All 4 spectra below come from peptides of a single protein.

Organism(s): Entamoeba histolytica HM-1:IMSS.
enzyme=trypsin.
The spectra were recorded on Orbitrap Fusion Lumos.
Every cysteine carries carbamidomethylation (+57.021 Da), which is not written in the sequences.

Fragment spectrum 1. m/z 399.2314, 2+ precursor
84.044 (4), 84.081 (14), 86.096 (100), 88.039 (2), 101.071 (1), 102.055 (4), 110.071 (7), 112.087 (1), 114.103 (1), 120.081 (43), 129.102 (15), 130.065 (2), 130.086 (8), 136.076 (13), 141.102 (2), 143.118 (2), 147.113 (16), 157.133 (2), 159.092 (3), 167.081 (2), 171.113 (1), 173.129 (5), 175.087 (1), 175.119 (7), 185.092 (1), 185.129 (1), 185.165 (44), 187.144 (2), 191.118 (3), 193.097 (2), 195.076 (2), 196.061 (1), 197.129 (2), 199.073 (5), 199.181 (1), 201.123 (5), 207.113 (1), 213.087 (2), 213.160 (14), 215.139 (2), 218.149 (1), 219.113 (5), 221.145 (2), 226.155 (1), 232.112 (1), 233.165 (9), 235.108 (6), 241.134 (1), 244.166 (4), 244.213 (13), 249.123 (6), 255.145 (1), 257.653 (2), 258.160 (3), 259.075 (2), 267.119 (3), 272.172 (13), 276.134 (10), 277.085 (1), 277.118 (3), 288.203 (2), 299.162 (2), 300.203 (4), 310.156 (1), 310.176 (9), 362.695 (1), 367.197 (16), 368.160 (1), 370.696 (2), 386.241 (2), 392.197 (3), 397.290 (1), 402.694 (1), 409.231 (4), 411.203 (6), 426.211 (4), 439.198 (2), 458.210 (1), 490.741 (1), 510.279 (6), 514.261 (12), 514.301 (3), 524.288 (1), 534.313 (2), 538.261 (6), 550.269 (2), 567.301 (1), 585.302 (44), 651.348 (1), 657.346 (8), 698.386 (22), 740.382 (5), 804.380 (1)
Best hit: VLAFGYK
Match confidence: confident
Ions assigned:
147.11: y1
310.18: y2
367.20: y3
514.26: y4
585.30: y5
698.39: y6
213.16: b2
651.35: b6
129.10: y1-18
130.09: y1-17
249.12: y4-17^2
185.17: a2
157.13: int(LA-28)
185.13: int(LA)
191.12: int(AF-28)
219.11: int(AF)
276.13: int(AFG)
368.16: int(FGY)
439.20: int(AFGY)
84.08: immonium K-17
86.10: immonium L/I
120.08: immonium F
136.08: immonium Y

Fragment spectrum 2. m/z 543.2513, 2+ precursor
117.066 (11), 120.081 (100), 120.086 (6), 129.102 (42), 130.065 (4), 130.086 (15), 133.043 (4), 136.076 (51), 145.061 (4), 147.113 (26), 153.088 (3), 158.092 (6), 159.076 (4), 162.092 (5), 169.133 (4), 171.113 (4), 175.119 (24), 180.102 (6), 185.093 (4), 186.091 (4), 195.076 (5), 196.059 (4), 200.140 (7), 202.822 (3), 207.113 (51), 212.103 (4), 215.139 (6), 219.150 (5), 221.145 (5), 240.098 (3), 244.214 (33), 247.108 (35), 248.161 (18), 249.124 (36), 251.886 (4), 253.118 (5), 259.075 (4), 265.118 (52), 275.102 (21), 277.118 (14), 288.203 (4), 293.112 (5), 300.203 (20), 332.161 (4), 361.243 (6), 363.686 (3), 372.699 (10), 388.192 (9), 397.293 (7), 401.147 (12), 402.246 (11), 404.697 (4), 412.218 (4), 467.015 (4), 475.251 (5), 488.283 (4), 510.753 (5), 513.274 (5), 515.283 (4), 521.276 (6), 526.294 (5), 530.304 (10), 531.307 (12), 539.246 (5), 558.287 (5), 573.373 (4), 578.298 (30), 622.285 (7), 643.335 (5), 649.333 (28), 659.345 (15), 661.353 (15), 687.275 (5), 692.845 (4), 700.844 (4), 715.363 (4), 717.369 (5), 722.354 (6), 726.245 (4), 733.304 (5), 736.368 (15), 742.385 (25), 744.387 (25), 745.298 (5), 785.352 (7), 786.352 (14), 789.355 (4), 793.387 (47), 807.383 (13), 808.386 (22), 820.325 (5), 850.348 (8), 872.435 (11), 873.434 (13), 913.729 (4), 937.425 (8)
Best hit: EYGSAGCLTK
Match confidence: confident
Ions assigned:
147.11: y1
248.16: y2
361.24: y3
521.28: y4
578.30: y5
649.33: y6
736.37: y7
793.39: y8
293.11: b2
129.10: y1-18
130.09: y1-17
388.19: y8-18^2
275.10: b2-18
820.33: b8-18
265.12: a2
133.04: immonium C(cam)
136.08: immonium Y

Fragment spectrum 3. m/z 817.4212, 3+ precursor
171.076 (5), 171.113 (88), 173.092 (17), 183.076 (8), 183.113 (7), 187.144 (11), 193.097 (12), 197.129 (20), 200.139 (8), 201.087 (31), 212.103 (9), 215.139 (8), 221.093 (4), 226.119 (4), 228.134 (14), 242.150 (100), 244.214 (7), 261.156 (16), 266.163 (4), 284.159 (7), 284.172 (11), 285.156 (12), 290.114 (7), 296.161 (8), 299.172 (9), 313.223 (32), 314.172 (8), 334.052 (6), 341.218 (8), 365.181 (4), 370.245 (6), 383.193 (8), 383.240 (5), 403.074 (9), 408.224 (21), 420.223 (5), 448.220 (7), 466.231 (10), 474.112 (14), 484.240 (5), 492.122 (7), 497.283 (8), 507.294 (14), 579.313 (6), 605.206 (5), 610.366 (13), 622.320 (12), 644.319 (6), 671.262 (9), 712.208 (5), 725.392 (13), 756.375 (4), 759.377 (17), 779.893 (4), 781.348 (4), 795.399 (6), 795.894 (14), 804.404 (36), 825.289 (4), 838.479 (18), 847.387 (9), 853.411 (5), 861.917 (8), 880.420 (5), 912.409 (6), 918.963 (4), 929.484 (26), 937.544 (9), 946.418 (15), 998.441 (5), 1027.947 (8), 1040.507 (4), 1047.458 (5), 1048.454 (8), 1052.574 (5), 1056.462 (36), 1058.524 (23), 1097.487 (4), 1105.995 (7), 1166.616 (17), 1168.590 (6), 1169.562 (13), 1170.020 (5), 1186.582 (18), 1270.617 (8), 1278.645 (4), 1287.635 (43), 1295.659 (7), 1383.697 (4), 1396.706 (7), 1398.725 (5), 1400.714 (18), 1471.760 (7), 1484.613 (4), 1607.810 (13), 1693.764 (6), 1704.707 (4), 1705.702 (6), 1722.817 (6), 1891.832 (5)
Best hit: EALSTIIDPNTENDVLDLNVHK
Match confidence: confident
Ions assigned:
284.17: y2
383.24: y3
497.28: y4
610.37: y5
725.39: y6
838.48: y7
937.54: y8
1052.57: y9
1166.62: y10
1295.66: y11
1396.71: y12
1607.81: y14
804.40: y14^2
1722.82: y15
861.92: y15^2
201.09: b2
314.17: b3
266.16: y2-18
795.40: y14-18^2
795.89: y14-17^2
853.41: y15-17^2
183.08: b2-18
296.16: b3-18
383.19: b4-18
484.24: b5-18
173.09: a2
671.26: int(PNTEND)

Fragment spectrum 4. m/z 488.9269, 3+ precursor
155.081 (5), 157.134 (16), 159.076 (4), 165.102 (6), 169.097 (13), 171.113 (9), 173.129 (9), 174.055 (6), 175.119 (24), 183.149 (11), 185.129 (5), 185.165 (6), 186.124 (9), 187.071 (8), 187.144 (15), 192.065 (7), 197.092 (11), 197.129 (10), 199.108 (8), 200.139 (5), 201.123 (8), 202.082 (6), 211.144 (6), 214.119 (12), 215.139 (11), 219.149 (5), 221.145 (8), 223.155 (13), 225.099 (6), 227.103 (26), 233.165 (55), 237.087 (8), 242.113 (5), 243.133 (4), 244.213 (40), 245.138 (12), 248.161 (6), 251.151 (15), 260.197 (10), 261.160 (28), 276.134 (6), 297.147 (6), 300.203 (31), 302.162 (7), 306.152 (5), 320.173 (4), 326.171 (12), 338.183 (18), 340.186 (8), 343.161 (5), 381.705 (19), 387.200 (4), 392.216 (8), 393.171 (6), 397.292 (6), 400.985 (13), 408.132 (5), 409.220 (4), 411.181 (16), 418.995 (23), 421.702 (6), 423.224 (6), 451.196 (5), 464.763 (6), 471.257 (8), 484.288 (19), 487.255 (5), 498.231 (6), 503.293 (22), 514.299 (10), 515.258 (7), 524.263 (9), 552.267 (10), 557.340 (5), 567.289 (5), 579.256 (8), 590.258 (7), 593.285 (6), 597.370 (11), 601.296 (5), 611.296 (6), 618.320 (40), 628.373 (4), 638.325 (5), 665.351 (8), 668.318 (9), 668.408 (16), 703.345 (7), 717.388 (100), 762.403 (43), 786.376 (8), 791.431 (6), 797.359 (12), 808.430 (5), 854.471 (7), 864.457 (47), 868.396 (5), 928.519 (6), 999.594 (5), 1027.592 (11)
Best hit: HICLSGEALSHIK
Match confidence: confident
Ions assigned:
260.20: y2
484.29: y4
597.37: y5
668.41: y6
854.47: y8
471.26: y9^2
251.15: b2
411.18: b3
524.26: b4
611.30: b5
306.15: b5^2
668.32: b6
797.36: b7
868.40: b8
393.17: b3-18
593.29: b5-18
297.15: b5-18^2
223.16: a2
Apparently also in the isolation window: IFVDNTIR [z=2] - y1 175.12, b2 261.16, y4 503.29, y5 618.32, y6 717.39, y7 864.46

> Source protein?
Cation-transporting P-typeATPase, putative (EHI_065670, C4LZY3).

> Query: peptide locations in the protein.
EYGSAGCLTK (139-148), EALSTIIDPNTENDVLDLNVHK (295-316), VLAFGYK (608-614), HICLSGEALSHIK (724-736).

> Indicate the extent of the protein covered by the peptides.
Sequence coverage is 5% (52 of 1118 residues).